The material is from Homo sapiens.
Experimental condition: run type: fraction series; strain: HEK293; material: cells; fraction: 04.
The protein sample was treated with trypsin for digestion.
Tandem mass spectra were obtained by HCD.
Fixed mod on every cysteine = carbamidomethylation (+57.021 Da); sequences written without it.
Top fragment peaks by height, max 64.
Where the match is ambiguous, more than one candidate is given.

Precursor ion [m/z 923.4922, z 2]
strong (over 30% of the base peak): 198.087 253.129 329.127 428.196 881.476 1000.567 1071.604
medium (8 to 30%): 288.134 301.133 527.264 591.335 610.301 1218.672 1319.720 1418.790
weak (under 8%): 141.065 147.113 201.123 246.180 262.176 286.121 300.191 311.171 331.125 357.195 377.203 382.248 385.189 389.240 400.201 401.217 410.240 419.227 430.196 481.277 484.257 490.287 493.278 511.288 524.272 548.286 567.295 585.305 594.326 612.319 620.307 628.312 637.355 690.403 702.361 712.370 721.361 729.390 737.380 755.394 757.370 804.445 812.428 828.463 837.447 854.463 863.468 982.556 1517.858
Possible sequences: {"[Carbamyl]-PGMVVTFAPVNITTEVK": 0.99}
Molecular formula: C83H136N20O25S; Calculated mass: 1844.9706 Da; Intensity explained: 70%; Protein: Elongation factor 1-alpha 2 (EEF1A2, Q05639); Organism: Homo sapiens; Neutral mass: 1844.970 Da; Order taken from the database: P9-V10, I12-E15
Matched peaks: 141.065: b1, 147.113: y1, 198.087: b2, 201.123: VT internal, 246.180: y2, 300.191: VVT internal, 301.133: a3, 311.171: PVN internal, 329.127: b3, 400.201: a4, 419.227: VTFA internal, 428.196: b4, 527.264: b5, 610.301: b6-18, 628.312: b6, 690.403: y6, 757.370: b7-18, 804.445: y7, 982.556: y9-18, 1000.567: y9, 1071.604: y10, 1218.672: y11, 1319.720: y12, 1418.790: y13, 1517.858: y14